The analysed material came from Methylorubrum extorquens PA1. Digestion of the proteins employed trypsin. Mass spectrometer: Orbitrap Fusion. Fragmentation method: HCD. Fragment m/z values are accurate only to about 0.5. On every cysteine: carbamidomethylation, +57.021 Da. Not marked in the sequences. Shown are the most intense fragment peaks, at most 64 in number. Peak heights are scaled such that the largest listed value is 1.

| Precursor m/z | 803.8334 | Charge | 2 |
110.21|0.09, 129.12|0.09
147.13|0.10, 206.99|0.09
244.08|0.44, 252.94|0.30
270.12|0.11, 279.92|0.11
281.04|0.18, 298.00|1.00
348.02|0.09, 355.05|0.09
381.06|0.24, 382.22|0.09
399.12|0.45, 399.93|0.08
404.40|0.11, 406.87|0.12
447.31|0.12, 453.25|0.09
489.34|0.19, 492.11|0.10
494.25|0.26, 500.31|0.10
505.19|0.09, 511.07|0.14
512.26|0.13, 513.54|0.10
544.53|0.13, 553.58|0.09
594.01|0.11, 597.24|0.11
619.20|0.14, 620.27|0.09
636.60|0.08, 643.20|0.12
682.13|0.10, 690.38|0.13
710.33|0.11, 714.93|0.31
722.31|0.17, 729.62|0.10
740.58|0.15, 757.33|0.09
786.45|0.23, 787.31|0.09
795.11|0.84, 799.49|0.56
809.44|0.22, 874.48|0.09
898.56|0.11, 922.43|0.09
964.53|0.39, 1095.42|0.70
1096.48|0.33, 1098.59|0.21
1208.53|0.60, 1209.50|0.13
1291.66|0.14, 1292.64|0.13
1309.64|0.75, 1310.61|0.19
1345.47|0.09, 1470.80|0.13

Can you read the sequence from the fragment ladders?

The precursor ion (m/z 803.8334, charge 2+) has a neutral mass of 1605.652 Da.

y ions read from the C-terminal end; the starting point is water plus a proton (19.018):
y1 147.13: +128.11 = K/Q
y2 244.08: +96.95 = P
y3 404.40: +160.32 = C(+57.02)
y4 505.19: +100.79 = T
y5 619.20: +114.01 = N
y6 690.38: +71.18 = A
y8 964.53: +274.15 = a gap, perhaps C(+57.02) + N, or H + H
y9 1095.42: +130.89 = M
y10 1208.53: +113.11 = L/I
y11 1309.64: +101.11 = T
What is left from the last y ion to MH+: 297.02 = a gap, perhaps C(+57.02) + H

b-ion series, N-terminus onward, starting at 1.007 (a proton):
b2 298.00: +296.99 = a gap, perhaps C(+57.02) + H
b3 399.12: +101.12 = T
b5 643.20: +244.08 = a gap, perhaps D + E, or F + P, or L/I + M, or M(+15.99) + P
b6 757.33: +114.13 = N

Between the cleavages of b 757.33 and y 690.38, by the precursor mass: 159.96 = C(+57.02)

What the steps support is <296.99>TLMNCANTCP(K/Q); they leave the rest open. Read L as L or I.

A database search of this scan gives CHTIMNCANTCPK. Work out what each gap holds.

- C(cam)H: calculated 297.090, observed 296.99
Its calculated mass is 1605.652 Da, and the precursor gives 1605.652.

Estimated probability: 99%
Peak identities:
mz,ion
110.21,Imm-H
129.12,y1-H2O
147.13,y1
244.08,y2
270.12,a2
279.92,b2-H2O
298.00,b2
381.06,b3-H2O
382.22,b3-H2O isotope
399.12,b3
399.93,b3 isotope
404.40,y3
494.25,b4-H2O
505.19,y4
619.20,y5
643.20,b5
690.38,y6
714.93,y12-H2O²⁺
757.33,b6
795.11,precursor-H2O²⁺
964.53,y8
1095.42,y9
1096.48,y9 isotope
1208.53,y10
1209.50,y10 isotope
1309.64,y11
1310.61,y11 isotope
1345.47,b11-H2O